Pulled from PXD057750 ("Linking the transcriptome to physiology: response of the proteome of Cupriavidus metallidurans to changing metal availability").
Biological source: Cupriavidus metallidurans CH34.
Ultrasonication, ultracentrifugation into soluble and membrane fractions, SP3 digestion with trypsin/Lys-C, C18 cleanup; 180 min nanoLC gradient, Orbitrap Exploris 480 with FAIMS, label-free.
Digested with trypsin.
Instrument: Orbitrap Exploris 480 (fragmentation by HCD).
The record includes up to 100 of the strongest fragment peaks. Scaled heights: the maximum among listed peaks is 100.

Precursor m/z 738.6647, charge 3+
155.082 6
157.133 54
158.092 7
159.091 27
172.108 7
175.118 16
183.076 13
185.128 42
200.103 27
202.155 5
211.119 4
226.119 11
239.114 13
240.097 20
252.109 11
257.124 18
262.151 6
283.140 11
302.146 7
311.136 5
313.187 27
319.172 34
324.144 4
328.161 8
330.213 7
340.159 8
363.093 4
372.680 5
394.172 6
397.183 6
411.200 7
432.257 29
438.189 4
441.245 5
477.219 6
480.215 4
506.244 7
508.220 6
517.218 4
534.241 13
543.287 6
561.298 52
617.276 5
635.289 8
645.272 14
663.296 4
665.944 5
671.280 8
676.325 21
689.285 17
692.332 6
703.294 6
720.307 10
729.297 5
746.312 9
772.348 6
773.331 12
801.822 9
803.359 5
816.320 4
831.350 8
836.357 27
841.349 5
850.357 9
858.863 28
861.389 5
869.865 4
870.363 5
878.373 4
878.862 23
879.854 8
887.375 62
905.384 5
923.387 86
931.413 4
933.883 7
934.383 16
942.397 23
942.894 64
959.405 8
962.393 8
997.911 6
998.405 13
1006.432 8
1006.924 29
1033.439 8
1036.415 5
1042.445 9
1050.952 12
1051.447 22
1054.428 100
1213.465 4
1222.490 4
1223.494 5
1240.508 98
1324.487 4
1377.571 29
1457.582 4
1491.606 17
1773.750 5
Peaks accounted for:
155.082 internal GP
157.133 a2
158.092 y1-NH3
159.091 W immonium
172.108 internal AQ-CO
175.118 y1
185.128 b2
200.103 internal AQ
226.119 internal PQ
252.109 internal NH
257.124 internal QQ
262.151 y2
283.140 internal QGP
302.146 y3-NH3
313.187 b3
319.172 y3
324.144 internal HW
328.161 internal AQQ
340.159 internal PQN
397.183 internal GPQN
411.200 internal QQGP
432.257 y4
438.189 internal NHW
441.245 b4
477.219 internal PQNH
543.287 y5-H2O
561.298 y5
663.296 internal PQNHW
676.325 y6
689.285 y11²⁺
746.312 y12²⁺
801.822 y13-NH3²⁺
836.357 y7
850.357 y14-NH3²⁺
858.863 y14²⁺
878.373 y15-H2O²⁺
878.862 y15-NH3²⁺
887.375 y15²⁺
905.384 y8-H2O
923.387 y8
942.397 y16-H2O²⁺
942.894 y16-NH3²⁺
1006.432 y17-H2O²⁺
1006.924 y17-NH3²⁺
1036.415 y9-H2O
1042.445 y18-NH3²⁺
1050.952 y18²⁺
1051.447 y18²⁺+i
1054.428 y9
1222.490 y10-H2O
1223.494 y10-H2O+i
1240.508 y10
1377.571 y11
1491.606 y12
1773.750 y15
Proposed peptide: IAQQGPQNHWMSC[Carbamidomethyl]DEIGSR - firm, 99%
Modifications: carbamidomethylation on C13
Elemental formula: C91H140N30O31S2
Calculated monoisotopic mass: 2212.9742 Da
Error: -0.9 ppm
Share of listed intensity explained: 78%
Protein's organism: Cupriavidus metallidurans
Residues whose order the peaks leave open: P6-Q7